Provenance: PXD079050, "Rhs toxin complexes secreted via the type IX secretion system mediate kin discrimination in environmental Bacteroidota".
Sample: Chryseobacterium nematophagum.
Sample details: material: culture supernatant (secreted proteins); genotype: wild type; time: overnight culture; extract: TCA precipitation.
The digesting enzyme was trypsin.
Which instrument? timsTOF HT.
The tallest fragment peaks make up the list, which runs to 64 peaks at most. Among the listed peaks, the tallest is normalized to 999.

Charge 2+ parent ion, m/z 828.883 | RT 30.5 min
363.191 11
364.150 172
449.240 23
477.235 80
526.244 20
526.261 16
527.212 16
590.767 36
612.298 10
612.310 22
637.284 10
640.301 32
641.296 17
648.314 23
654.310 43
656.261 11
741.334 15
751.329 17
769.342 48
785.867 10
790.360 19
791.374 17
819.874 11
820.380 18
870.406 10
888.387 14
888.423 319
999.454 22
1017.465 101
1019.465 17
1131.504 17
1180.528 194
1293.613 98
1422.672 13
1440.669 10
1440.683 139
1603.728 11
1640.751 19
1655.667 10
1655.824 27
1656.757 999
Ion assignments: 363.191 y3, 654.310 y5, 791.374 y6, 888.423 y7, 1017.465 y8, 1180.528 y9, 590.767 y9^2, 1293.613 y10, 1440.683 y11, 364.150 b3, 477.235 b4, 640.301 b5, 769.342 b6, 1131.504 b9, 637.284 y5-NH3, 870.406 y7-H2O, 999.454 y8-H2O, 1422.672 y11-H2O, 751.329 b6-H2O, 449.240 a4, 819.874 parent-H2O^2, 1656.757 parent, 526.244 internal PHQY, 820.380 parent-H2O^2 isotope
Candidate: SEFIYEPHQYSEK (confidence 99%)
Molecular formula: C76H105N17O25 | Monoisotopic mass: 1655.7468 Da | Explained intensity: 90% | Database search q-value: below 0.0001 | Residues whose order the peaks leave open: S1-E2, S11-K13